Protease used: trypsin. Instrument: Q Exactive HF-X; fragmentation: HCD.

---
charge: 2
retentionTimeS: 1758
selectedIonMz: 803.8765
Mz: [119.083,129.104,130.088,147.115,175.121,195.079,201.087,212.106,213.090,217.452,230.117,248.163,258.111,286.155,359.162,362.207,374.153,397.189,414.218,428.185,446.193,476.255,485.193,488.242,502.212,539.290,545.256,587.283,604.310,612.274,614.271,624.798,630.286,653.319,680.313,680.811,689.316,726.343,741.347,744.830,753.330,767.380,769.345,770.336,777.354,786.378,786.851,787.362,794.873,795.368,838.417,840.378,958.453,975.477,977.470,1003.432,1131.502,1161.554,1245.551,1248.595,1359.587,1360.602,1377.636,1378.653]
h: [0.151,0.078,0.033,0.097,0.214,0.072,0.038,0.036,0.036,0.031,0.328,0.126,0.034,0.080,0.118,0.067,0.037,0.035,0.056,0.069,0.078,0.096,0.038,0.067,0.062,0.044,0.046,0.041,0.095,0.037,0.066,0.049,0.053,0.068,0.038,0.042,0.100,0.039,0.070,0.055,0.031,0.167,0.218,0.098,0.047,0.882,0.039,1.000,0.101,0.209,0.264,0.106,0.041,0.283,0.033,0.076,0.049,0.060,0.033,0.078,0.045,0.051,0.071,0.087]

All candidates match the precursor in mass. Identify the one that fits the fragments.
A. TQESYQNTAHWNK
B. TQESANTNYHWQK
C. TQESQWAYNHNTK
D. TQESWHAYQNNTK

Candidate D: TQESWHAYQNNTK. How many b and y ions does each candidate match? 10 for A, 10 for B, 14 for C and 22 for D.

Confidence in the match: very high, 99%
Fragment assignments: 147.115 -> y1, 248.163 -> y2, 362.207 -> y3, 476.255 -> y4, 604.310 -> y5, 767.380 -> y6, 838.417 -> y7, 975.477 -> y8, 488.242 -> y8++, 1161.554 -> y9, 1248.595 -> y10, 624.798 -> y10++, 1377.636 -> y11, 689.316 -> y11++, 230.117 -> b2, 359.162 -> b3, 446.193 -> b4, 769.345 -> b6, 840.378 -> b7, 1003.432 -> b8, 1131.502 -> b9, 1245.551 -> b10, 1359.587 -> b11, 129.104 -> y1-H2O, 130.088 -> y1-NH3, 587.283 -> y5-NH3, 958.453 -> y8-NH3, 1360.602 -> y11-NH3, 680.313 -> y11-H2O++, 680.811 -> y11-NH3++, 744.830 -> y12-NH3++, 212.106 -> b2-H2O, 213.090 -> b2-NH3, 428.185 -> b4-H2O, 614.271 -> b10-H2O++, 794.873 -> precursor-H2O++, 795.368 -> precursor-NH3++, 258.111 -> int QE